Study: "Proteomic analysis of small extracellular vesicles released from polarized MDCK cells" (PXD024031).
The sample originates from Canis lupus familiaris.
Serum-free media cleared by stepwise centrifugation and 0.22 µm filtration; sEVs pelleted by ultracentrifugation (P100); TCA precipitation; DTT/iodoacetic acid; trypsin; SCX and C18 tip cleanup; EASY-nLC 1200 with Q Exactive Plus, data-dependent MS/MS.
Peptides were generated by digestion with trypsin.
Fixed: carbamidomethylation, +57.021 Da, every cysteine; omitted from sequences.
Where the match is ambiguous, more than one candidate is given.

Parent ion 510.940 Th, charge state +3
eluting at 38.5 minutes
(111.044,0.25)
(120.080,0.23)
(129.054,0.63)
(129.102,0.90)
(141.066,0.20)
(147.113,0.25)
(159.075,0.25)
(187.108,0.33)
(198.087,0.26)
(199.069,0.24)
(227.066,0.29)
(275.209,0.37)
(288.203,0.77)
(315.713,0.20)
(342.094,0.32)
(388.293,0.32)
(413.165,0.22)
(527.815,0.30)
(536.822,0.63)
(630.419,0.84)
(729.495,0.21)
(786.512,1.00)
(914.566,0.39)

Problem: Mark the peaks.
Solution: 129.102 y1-H2O, 141.066 GT-H2O internal, 147.113 y1, 159.075 GT internal, 227.066 b2-H2O, 275.209 y2, 315.713 y5(2+), 342.094 b3-H2O, 388.293 y3, 527.815 y11-H2O(2+), 536.822 y11(2+), 630.419 y5, 729.495 y6, 786.512 y7, 914.566 y9

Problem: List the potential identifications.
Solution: EDDVGTGAGVLEIKK
Confidence: 0.99

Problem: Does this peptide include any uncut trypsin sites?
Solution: No cut occurred after K14, so the count is 1.